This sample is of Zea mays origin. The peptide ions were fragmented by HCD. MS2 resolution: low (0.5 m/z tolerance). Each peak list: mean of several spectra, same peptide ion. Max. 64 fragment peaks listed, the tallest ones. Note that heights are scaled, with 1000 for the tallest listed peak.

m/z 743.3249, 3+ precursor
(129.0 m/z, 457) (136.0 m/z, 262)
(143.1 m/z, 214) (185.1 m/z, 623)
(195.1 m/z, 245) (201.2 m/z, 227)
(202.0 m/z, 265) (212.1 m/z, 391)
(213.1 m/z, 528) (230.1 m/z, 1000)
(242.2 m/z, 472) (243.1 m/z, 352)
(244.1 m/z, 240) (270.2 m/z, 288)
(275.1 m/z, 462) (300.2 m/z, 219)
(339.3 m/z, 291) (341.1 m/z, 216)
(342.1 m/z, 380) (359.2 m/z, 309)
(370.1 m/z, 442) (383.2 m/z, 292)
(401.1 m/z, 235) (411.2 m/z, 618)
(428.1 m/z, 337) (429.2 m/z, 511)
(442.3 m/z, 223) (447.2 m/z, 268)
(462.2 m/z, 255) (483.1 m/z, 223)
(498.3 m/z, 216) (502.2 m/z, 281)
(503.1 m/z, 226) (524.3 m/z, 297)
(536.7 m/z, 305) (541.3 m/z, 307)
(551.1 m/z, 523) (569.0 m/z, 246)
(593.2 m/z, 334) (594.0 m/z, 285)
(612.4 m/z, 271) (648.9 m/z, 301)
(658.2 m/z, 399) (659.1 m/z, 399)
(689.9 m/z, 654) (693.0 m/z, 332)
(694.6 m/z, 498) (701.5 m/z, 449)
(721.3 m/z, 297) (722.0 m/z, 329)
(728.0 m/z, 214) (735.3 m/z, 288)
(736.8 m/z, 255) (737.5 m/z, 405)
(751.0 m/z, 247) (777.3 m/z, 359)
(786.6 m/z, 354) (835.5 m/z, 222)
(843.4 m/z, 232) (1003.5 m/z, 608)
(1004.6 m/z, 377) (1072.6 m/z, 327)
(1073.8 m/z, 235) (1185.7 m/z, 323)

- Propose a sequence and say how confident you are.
  DNESLVASELS(ph)PETNDGDKK (prob. 98%)

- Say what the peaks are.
  y1-H2O	129.0
a2	202.0
b2	230.1
y2	275.1
b3-H2O	341.1
b3	359.2
b4-H2O	428.1
y4	447.2
y9++	502.2
y14+++	524.3
y10-H3PO4++	536.7
y11-H3PO4++	593.2
b6	658.2
b14-H3PO4++	728.0
y14-H3PO4++	736.8
precursor-H2O+++	737.5
y7	777.3
y15++	835.5
y16-H3PO4++	843.4
y9	1003.5
y9 isotope	1004.6